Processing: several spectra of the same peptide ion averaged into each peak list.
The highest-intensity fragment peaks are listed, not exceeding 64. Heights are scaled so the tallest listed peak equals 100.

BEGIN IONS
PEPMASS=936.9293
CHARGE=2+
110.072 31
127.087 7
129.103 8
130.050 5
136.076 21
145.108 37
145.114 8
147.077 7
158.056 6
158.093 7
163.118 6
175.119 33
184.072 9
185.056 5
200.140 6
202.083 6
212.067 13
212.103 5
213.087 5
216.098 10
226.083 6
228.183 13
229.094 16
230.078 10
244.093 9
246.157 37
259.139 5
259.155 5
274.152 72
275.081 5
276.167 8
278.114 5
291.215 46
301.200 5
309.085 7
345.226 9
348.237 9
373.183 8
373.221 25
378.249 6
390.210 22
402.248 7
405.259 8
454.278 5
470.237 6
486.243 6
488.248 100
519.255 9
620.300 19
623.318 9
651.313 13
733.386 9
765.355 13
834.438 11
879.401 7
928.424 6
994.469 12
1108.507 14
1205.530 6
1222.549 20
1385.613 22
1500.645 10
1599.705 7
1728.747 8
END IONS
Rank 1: (+144.10)-EVDYNNC(+57.02)TITENTR - confident, 99%
Modified residues: an iTRAQ 4-plex tag on the N-terminus and carbamidomethylation on C7 | Molecular formula: C73[13C]3H121N22[15N]O30S | Theoretical neutral mass: 1871.8441 Da | Explained intensity: 71% | Stretches of unproven order: none
Interpreted peaks: y1 at 175.12; y2 at 276.17; y3 at 390.21; y4 at 519.26; y5 at 620.30; y6 at 733.39; y7 at 834.44; y8 at 994.47; y9 at 1108.51; y10 at 1222.55; y11 at 1385.61; y12 at 1500.65; y13 at 1599.71; b1 at 274.15; b2 at 373.22; b3 at 488.25; b4 at 651.31; b5 at 765.36; b6 at 879.40; y1-NH3 at 158.09; y2-NH3 at 259.14; y3-NH3 at 373.18; y10-NH3 at 1205.53; b3-H2O at 470.24; a1 at 246.16; a2 at 345.23; a4 at 623.32; precursor-NH3^2 at 928.42; int NT at 216.10; int EN-H2O at 226.08; int NN at 229.09; int EN at 244.09; int NC(+57.02) at 275.08; int YN at 278.11; imm. Y at 136.08; intact tag at 145.11

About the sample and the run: Sampled organism(s): Plasmodium falciparum. Spectra were acquired by HCD fragmentation.